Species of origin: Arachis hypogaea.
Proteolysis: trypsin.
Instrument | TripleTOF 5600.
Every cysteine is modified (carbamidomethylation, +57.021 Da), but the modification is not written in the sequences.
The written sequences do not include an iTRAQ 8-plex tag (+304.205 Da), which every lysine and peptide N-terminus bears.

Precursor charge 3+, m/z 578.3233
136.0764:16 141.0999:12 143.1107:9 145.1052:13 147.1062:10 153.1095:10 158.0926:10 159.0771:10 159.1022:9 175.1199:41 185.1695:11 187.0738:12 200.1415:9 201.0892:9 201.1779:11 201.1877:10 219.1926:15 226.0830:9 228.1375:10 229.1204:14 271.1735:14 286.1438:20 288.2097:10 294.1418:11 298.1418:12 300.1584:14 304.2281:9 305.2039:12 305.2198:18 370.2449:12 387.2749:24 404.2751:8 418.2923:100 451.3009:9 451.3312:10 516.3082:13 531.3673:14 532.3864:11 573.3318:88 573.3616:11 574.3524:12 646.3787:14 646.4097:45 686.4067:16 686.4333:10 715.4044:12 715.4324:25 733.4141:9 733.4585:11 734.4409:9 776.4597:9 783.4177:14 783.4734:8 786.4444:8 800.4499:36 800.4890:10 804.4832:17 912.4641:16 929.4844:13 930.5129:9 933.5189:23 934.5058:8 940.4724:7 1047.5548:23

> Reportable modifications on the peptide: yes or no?
No, none.

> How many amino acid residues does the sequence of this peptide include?
Length: 13 residues.

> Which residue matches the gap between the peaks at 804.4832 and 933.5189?
For a gap of 129.0357, the match is glutamate (E), with residue mass 129.0426.

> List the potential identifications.
1. ILDSAENLGEVLR (secure)

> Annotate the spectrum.
  175.1199 y1
  387.2749 y3
  516.3082 y4
  573.3318 y5
  686.4067 y6
  800.4499 y7
  929.4844 y8
  418.2923 b1
  531.3673 b2
  646.4097 b3
  804.4832 b5
  933.5189 b6
  1047.5548 b7
  158.0926 y1-NH3
  271.1735 y2-NH3
  370.2449 y3-NH3
  783.4177 y7-NH3
  912.4641 y8-NH3
  715.4324 b4-H2O
  159.0771 int. SA

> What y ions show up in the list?
y1, y3, y4, y5, y6, y7 and y8.

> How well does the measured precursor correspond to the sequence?
The theoretical m/z is 578.3297, which gives an error of -11.1 ppm.

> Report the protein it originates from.
Transmembrane 9 superfamily member (Ahy_A06g030568, A0A445CWN8), residues 69 to 81; the same sequence is also encoded elsewhere (other genes: 1).